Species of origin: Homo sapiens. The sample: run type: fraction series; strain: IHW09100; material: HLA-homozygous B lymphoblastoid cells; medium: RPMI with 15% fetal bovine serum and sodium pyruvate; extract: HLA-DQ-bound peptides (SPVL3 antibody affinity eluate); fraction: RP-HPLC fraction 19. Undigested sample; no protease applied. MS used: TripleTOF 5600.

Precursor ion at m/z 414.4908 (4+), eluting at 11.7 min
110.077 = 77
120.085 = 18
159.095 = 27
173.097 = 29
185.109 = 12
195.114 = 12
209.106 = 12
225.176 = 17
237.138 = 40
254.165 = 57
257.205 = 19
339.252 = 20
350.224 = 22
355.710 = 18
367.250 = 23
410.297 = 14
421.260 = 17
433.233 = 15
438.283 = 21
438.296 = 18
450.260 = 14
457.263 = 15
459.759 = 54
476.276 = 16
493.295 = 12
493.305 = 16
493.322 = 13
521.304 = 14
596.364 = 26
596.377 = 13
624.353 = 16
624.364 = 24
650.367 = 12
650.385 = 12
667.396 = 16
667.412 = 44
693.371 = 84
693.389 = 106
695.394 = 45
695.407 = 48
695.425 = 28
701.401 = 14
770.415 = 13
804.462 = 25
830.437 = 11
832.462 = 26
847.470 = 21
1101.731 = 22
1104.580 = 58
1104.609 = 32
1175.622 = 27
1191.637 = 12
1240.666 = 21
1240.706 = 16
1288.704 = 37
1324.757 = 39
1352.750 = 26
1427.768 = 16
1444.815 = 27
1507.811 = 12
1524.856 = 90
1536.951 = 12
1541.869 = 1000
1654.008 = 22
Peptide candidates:
1. LPRIAWAHPRRGAPG	firm, 99%
Chemical formula: C75H119N27O16; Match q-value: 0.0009; Observed mass: 1653.934 Da; Order not fixed by the main ion series: P9-R10, R11-A13, P14-G15
Peaks accounted for:
| m/z | ion |
|---|---|
| 159.095 | imm(W) |
| 173.097 | y2 |
| 209.106 | int. AH |
| 254.165 | int. PR |
| 339.252 | a3 |
| 350.224 | b3-NH3 |
| 355.710 | y7^2 |
| 367.250 | b3 |
| 438.283 | int. PRIA |
| 457.263 | y5 |
| 459.759 | y9^2 |
| 624.364 | int. PRIAW |
| 693.371 | y7-NH3 |
| 695.407 | int. PRIAWA |
| 830.437 | y8-NH3 |
| 847.470 | y8 |
| 1104.580 | y10 |
| 1175.622 | y11 |
| 1288.704 | y12 |
| 1427.768 | y13-NH3 |
| 1444.815 | y13 |
| 1524.856 | y14-NH3 |
| 1541.869 | y14 |